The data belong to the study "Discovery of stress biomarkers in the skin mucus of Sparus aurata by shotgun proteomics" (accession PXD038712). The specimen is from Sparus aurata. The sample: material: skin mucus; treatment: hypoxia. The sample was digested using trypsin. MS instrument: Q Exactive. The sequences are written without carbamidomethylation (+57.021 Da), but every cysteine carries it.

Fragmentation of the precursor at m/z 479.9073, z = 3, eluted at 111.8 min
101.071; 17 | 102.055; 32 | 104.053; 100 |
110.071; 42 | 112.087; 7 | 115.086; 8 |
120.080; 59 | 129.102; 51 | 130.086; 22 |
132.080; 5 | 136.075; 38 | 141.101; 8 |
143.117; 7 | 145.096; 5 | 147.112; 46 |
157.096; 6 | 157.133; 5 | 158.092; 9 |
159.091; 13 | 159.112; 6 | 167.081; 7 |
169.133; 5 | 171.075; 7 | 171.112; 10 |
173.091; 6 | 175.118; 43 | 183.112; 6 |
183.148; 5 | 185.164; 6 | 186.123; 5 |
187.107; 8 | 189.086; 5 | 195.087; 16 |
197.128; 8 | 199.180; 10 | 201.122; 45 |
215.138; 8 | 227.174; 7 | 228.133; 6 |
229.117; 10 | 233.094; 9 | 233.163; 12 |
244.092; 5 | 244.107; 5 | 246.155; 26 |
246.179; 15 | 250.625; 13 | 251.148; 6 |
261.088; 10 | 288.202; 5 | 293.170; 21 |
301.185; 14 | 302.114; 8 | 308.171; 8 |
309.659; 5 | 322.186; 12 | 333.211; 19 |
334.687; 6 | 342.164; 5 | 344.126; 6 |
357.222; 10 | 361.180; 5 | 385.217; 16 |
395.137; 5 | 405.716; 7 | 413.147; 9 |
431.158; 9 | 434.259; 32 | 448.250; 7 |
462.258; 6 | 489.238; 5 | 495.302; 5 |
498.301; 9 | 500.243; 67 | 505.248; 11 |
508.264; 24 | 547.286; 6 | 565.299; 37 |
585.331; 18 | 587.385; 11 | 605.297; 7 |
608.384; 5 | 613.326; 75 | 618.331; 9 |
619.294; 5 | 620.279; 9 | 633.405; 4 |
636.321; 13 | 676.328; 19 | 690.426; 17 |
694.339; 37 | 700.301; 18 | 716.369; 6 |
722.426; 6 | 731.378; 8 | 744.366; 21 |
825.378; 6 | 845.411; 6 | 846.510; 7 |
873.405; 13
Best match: DIRDIMEMTSVK
How sure: very high
Lower-ranked matches: none in contention
Calculated mass: 1436.7003 Da | Explained intensity: 52% | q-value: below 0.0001 | From protein: Plectin b (LOC115567390, A0A671WSJ2) | Position in protein: 3715-3726 | Protein's organism: Sparus aurata | Measured neutral mass: 1436.700 Da | Order not fixed by the main ion series: D1-I2
Labelled peaks: [(102.06, "Imm-E"), (104.05, "Imm-M"), (112.09, "Imm-R-NH3"), (129.10, "y1-H2O"), (130.09, "y1-NH3"), (147.11, "y1"), (159.11, "SV-CO internal"), (171.08, "TS-H2O internal"), (187.11, "SV internal"), (189.09, "TS internal"), (201.12, "a2"), (229.12, "b2"), (233.09, "MT internal"), (246.18, "y2"), (250.63, "b4++"), (261.09, "ME internal"), (333.21, "y3"), (357.22, "a3"), (385.22, "b3"), (434.26, "y4"), (498.30, "IRDI internal"), (500.24, "b4"), (547.29, "y5-H2O"), (565.30, "y5"), (585.33, "a5"), (605.30, "y10++"), (613.33, "b5"), (676.33, "y6-H2O"), (694.34, "y6"), (716.37, "a6"), (744.37, "b6"), (825.38, "y7"), (845.41, "a7"), (873.41, "b7")]